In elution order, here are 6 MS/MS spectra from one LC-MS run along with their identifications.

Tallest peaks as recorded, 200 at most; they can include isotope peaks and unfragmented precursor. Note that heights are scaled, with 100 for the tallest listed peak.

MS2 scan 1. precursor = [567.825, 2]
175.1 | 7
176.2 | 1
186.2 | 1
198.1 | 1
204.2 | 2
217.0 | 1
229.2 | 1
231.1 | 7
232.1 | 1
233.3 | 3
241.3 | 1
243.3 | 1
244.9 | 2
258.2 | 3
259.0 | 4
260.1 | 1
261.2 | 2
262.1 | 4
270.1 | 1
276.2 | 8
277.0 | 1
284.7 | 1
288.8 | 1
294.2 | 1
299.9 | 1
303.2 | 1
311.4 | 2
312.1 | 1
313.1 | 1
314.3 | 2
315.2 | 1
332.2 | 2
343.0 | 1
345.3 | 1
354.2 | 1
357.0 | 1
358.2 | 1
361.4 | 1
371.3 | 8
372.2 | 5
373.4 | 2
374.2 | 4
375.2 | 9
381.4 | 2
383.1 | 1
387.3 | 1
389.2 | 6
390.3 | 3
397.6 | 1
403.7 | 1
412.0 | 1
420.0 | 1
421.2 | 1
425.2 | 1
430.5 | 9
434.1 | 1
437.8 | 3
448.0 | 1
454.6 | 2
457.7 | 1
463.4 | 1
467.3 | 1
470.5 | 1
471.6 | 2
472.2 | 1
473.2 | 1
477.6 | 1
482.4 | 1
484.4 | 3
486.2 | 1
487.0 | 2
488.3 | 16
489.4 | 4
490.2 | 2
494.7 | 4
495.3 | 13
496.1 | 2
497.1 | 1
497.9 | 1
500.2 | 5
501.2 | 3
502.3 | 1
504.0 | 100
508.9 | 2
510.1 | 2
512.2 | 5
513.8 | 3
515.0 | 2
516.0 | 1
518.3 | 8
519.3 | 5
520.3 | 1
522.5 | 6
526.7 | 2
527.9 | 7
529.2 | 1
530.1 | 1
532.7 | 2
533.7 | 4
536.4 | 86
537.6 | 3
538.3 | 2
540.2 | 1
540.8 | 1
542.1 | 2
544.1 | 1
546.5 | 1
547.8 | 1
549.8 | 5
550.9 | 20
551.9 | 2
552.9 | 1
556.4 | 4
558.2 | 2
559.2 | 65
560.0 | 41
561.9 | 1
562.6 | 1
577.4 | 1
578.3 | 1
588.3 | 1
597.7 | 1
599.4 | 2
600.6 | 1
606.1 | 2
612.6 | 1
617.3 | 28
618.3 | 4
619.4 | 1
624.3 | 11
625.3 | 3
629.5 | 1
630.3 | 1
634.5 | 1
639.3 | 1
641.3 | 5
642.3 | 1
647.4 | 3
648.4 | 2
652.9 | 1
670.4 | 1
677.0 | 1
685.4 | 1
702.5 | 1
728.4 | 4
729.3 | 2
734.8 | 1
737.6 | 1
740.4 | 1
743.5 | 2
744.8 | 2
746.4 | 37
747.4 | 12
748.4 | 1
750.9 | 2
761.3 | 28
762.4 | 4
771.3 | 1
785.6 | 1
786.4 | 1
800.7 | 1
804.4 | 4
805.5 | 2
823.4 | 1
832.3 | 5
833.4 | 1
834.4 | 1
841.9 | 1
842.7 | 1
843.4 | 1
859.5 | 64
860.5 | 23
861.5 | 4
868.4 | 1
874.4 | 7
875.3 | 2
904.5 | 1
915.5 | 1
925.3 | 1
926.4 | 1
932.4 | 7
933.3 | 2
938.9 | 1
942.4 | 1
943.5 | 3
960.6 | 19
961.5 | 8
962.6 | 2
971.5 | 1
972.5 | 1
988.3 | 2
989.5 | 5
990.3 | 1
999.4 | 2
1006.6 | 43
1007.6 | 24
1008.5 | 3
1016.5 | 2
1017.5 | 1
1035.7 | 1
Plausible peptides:
1. KFLEENAKR	99%
Monoisotopic mass: 1133.6193 Da
Share of listed intensity explained: 55%
Order not fixed by the main ion series: A7-K8
Labelled peaks:
y1 175.1
y3 374.2
y4 488.3
y5 617.3
y6 746.4
y7 859.5
y7++ 430.5
y8 1006.6
y8++ 504.0
b2 276.2
b3 389.2
b4 518.3
b5 647.4
b6 761.3
b8 960.6
y6-H2O 728.4
b2-H2O 258.2
b3-H2O 371.3
b4-H2O 500.2
b6-H2O 743.5
b8-NH3 943.5
a7 804.4
prec-H2O++ 559.2
y4 isotope 489.4
y5 isotope 618.3
y6 isotope 747.4
b6 isotope 762.4
y7 isotope 860.5
b8 isotope 961.5
y8 isotope 1007.6

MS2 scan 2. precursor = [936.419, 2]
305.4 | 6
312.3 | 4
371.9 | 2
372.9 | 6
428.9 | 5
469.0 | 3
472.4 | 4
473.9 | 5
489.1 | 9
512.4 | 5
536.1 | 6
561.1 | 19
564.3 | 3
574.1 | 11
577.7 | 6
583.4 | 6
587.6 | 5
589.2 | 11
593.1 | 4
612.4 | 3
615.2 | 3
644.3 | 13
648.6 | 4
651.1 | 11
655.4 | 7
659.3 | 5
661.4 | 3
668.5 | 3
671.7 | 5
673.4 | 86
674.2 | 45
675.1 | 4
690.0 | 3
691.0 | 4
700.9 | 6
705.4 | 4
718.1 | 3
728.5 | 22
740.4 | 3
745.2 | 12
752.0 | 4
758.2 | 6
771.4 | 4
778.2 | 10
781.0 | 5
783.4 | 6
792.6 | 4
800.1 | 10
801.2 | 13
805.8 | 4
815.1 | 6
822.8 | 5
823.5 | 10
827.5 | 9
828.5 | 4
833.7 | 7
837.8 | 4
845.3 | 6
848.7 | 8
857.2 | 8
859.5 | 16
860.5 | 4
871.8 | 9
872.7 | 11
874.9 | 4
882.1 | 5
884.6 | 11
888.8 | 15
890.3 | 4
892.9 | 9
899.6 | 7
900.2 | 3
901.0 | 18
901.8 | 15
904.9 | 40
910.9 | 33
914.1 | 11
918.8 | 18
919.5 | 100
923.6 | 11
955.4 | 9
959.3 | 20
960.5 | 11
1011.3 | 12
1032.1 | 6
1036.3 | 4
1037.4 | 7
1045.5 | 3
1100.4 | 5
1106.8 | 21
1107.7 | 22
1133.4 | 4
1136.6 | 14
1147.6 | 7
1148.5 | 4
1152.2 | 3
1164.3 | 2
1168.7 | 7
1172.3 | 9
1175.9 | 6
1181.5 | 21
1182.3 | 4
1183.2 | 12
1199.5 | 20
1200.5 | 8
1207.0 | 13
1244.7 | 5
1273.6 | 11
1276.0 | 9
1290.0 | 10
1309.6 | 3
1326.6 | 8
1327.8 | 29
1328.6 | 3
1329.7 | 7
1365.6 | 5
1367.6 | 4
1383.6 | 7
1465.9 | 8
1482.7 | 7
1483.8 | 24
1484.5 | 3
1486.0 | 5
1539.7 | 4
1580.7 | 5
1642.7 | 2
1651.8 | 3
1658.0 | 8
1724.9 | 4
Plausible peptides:
1. SDDVEGYM[Oxidation]TGQPSVGTGR	99%
Monoisotopic mass: 1870.8003 Da
Share of listed intensity explained: 25%
Order not fixed by the main ion series: G6-M8, T9-G10, P12-S13, T16-R18
Labelled peaks:
y5 489.1
y7 673.4
y8 801.2
y10 959.3
y13 1326.6
y14++ 728.5
y15++ 778.2
y17++ 892.9
b11 1199.5
b13 1383.6
b14 1482.7
b15 1539.7
y8-H2O 783.4
y13-NH3 1309.6
y16-H2O 1651.8
b11-H2O 1181.5
b13-H2O 1365.6
y7 isotope 674.2
y10 isotope 960.5
b11 isotope 1200.5

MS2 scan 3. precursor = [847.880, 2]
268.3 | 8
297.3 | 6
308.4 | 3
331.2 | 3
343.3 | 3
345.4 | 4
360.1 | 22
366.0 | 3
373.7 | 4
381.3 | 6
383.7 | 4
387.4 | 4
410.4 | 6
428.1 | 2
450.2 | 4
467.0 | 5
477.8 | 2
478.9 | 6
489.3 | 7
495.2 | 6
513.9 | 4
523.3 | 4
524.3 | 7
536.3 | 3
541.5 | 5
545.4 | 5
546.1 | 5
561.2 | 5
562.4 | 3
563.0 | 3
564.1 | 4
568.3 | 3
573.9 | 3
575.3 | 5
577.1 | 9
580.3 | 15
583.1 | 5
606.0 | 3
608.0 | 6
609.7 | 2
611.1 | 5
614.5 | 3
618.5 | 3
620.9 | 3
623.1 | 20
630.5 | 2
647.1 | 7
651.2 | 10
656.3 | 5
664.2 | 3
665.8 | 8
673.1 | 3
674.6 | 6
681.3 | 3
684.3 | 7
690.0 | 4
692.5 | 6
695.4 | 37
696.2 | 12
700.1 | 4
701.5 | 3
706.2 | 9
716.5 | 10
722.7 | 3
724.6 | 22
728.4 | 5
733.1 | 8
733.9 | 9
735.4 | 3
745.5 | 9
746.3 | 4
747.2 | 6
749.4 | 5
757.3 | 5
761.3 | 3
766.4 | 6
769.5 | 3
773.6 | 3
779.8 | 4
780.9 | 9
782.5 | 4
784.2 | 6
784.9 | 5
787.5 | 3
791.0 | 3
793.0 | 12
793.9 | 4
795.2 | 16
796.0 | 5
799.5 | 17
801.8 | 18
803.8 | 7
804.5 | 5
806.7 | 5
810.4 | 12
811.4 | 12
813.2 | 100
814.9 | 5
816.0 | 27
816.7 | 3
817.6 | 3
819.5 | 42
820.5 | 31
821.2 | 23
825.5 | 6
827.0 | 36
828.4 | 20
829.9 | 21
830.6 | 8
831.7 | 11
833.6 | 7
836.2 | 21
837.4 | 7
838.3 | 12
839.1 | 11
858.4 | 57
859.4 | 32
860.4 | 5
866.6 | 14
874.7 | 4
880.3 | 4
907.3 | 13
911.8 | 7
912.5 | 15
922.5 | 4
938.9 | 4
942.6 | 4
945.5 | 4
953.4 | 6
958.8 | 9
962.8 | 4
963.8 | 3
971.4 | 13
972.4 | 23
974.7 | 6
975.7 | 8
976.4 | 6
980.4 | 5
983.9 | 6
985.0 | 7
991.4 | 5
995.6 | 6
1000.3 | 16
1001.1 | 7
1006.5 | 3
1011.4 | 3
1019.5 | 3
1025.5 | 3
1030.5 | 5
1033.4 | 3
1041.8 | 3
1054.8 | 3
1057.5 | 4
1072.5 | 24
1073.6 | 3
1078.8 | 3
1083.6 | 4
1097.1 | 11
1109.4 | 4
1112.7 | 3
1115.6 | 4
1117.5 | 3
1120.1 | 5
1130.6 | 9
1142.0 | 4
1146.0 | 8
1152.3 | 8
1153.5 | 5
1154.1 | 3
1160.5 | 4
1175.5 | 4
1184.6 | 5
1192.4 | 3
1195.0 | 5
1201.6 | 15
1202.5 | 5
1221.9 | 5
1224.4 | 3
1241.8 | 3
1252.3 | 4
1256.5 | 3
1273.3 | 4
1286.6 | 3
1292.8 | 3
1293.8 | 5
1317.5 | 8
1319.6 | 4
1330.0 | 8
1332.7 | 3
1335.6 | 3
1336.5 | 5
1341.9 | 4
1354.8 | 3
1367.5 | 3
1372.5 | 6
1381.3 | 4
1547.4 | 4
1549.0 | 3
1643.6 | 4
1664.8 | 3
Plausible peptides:
1. SDYQETLYDGYGQR	99%
Monoisotopic mass: 1693.7220 Da
Share of listed intensity explained: 23%
Order not fixed by the main ion series: S1-Q4, G12-R14
Labelled peaks:
y3 360.1
y4 523.3
y5 580.3
y6 695.4
y7 858.4
y8 971.4
y9 1072.5
y10 1201.6
b5 623.1
b8 1000.3
b11 1335.6
b6-H2O 706.2
b7-H2O 819.5
b11-H2O 1317.5
a8 972.4
y6 isotope 696.2
y7 isotope 859.4
y9 isotope 1073.6
y10 isotope 1202.5

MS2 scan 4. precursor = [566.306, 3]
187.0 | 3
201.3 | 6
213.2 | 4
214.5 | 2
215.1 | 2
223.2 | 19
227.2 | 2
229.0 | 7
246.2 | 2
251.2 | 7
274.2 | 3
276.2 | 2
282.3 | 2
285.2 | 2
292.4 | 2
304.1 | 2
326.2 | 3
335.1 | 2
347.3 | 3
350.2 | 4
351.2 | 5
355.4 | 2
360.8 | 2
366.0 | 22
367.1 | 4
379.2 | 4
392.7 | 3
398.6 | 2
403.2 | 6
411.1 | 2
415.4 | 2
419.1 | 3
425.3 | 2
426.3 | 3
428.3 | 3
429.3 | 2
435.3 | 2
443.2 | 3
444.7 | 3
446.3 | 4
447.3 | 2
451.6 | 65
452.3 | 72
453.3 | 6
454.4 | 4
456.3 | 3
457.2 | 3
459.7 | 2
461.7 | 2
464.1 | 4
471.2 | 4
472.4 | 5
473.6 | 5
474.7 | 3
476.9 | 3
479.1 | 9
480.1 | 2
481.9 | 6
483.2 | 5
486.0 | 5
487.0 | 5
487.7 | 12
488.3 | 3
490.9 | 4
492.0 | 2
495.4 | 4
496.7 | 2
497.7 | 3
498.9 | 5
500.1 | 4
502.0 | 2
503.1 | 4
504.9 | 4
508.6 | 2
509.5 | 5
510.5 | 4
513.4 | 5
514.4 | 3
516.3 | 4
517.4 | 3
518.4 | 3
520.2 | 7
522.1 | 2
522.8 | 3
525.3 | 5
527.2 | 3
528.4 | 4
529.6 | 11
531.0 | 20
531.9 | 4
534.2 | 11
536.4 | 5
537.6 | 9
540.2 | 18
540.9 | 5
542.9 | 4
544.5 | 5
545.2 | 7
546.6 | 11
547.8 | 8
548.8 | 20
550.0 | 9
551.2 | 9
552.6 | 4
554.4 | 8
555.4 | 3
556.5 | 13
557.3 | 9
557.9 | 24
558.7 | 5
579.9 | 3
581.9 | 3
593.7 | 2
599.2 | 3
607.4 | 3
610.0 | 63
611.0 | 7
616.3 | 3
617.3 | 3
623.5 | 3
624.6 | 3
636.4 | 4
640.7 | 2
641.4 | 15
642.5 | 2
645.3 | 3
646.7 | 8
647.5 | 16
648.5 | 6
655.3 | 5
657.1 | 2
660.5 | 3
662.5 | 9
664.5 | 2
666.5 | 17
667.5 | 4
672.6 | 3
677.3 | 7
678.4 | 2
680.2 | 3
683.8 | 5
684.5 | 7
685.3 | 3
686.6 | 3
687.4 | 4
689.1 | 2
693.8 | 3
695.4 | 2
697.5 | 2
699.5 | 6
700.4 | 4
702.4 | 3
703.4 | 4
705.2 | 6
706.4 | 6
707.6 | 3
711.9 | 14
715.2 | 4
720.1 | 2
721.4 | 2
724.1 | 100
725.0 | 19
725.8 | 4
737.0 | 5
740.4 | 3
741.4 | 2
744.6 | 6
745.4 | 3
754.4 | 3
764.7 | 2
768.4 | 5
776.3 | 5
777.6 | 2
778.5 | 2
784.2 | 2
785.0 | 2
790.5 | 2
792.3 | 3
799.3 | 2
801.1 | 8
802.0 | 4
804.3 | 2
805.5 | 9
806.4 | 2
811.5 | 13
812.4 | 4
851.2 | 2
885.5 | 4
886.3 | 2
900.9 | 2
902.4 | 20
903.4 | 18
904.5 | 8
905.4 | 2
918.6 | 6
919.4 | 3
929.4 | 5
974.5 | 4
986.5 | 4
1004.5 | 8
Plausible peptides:
1. SYDIPHVWPEAVRK	98%
Monoisotopic mass: 1695.8733 Da
Share of listed intensity explained: 20%
Order not fixed by the main ion series: P5-V7, W8-K14
Labelled peaks:
y7 885.5
y10++ 610.0
y11++ 666.5
y12++ 724.1
y13++ 805.5
y13+++ 537.6
b3 366.0
b4 479.1
a2 223.2
b3 isotope 367.1
b4 isotope 480.1
y7 isotope 886.3

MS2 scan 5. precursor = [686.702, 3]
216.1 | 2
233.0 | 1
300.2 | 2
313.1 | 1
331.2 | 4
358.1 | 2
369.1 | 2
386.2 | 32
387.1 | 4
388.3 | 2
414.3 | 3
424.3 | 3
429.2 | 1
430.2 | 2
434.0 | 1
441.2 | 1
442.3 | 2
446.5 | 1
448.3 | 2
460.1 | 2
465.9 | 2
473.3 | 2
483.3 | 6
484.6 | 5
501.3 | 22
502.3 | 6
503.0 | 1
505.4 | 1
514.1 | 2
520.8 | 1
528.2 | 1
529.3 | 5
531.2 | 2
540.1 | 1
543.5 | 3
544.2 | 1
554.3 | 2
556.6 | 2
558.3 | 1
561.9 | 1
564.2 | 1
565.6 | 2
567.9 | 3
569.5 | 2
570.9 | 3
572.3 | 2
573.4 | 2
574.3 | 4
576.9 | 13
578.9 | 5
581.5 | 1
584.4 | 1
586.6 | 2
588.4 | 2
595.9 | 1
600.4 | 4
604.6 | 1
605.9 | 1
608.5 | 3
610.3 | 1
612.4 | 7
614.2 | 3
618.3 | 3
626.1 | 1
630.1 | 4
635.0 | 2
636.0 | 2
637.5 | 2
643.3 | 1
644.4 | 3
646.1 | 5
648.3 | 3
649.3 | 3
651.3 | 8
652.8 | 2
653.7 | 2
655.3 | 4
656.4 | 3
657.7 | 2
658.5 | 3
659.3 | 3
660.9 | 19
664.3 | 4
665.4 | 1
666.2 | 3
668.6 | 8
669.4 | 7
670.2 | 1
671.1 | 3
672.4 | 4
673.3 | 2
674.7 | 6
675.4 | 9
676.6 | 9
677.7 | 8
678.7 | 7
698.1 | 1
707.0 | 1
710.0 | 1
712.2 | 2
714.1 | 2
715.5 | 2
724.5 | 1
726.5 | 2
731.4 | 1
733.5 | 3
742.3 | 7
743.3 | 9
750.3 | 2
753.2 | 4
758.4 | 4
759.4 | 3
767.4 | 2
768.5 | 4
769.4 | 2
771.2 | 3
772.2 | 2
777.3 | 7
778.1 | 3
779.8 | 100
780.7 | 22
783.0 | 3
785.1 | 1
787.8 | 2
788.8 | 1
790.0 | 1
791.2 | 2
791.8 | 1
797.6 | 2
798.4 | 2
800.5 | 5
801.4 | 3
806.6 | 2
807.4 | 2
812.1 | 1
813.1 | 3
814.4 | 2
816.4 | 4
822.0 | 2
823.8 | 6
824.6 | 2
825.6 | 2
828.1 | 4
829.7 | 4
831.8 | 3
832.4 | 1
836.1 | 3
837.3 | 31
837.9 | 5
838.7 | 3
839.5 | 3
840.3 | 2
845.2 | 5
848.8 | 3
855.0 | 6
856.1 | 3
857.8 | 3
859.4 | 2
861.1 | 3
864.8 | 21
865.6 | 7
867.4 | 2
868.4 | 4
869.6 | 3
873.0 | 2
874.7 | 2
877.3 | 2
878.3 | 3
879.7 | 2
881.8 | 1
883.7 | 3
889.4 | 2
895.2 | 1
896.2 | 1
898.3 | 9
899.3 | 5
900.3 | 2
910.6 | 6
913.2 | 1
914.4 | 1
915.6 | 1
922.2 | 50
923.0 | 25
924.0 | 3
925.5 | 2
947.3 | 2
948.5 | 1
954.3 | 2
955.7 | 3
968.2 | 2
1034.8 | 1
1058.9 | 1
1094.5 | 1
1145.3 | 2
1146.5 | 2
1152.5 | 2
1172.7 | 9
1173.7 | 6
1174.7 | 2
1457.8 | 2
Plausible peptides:
1. SKDGIPAVVERIEYDPNR	99%
Monoisotopic mass: 2057.0542 Da
Share of listed intensity explained: 33%
Order not fixed by the main ion series: S1-K2, G4-V8, E10-E13, Y14-D15, P16-R18
Labelled peaks:
y3 386.2
y5 664.3
y15++ 864.8
y16++ 922.2
b3 331.2
b8 768.5
b9 867.4
b15++ 837.3
y4 or b5 501.3
b11++ or y15+++ 576.9
y13++ or b14++ 779.8
y3 isotope 387.1
y5 isotope 665.4
b8 isotope 769.4

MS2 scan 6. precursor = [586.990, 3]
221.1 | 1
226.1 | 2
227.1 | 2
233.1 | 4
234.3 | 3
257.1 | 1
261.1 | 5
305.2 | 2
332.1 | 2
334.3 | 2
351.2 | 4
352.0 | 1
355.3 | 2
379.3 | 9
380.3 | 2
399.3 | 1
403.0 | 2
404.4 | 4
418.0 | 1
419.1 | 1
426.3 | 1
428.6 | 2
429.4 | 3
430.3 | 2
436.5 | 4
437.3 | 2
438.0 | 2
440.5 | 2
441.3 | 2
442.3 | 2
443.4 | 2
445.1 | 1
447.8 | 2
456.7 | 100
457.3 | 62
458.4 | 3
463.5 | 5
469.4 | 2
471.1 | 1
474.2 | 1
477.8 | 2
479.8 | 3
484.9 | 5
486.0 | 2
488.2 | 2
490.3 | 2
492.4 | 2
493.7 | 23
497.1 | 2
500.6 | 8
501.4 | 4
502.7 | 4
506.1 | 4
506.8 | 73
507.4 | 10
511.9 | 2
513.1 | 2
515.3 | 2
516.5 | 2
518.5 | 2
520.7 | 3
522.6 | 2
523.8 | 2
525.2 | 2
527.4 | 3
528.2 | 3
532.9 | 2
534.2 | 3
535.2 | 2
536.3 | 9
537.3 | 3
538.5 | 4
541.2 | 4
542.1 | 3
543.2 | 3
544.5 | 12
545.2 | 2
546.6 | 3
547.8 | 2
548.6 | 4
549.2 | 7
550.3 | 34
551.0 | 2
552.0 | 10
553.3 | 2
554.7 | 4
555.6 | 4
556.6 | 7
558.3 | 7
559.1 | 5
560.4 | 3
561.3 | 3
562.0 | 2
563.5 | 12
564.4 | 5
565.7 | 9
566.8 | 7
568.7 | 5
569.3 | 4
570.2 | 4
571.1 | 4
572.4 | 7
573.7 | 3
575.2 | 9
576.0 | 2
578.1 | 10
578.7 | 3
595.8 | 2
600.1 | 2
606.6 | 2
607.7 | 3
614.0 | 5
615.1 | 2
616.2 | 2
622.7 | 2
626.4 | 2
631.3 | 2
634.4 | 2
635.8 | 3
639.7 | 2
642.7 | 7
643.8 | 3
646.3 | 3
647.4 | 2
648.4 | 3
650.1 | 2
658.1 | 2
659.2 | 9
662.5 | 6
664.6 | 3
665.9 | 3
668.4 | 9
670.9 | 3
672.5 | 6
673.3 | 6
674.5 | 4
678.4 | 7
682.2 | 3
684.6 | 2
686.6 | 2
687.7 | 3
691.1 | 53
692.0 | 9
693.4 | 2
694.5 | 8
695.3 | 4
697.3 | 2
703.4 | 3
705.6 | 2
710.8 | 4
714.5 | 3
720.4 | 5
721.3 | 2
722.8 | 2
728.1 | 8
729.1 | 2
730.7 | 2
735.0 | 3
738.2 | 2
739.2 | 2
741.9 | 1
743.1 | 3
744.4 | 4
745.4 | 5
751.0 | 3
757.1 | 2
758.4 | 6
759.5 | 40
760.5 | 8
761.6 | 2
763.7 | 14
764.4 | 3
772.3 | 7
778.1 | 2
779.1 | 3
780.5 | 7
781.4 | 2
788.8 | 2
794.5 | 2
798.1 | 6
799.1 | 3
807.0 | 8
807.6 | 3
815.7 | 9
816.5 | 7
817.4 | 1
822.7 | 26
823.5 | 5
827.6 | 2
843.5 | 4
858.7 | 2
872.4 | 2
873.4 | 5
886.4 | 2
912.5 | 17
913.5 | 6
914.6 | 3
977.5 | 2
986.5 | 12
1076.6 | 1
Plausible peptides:
1. AGIHGFTMALAREVASK	99%
Monoisotopic mass: 1757.9247 Da
Share of listed intensity explained: 21%
Order not fixed by the main ion series: G5-A9, A11-A15, S16-K17
Labelled peaks:
y8 873.4
y13++ 691.1
y14++ 759.5
y14+++ 506.8
y15+++ 544.5
y16+++ 563.5
b4 379.3
b9 886.4
b10++ 500.6
b15++ 763.7
b16++ or y15-H2O++ 807.0
b4 isotope 380.3

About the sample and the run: Label-free quantitative proteomics of the free-living diazotroph Azotobacter chroococcum grown under nitrogen-fixing (diazotrophic) and/or phosphorus-mobilizing conditions. Cells were sampled at matched growth and consumption rates to compare proteome changes between conditions. The dataset was later reanalysed to test how statistical methods affect functional enrichment. Experimental condition: organism: Azotobacter chroococcum; strain: NCIMB 8003; material: cells. Enzymatic digestion was performed using trypsin. Acquisition details: instrument Orbitrap Fusion, fragmentation CID. The fragment scans are low resolution (about ±0.5 m/z).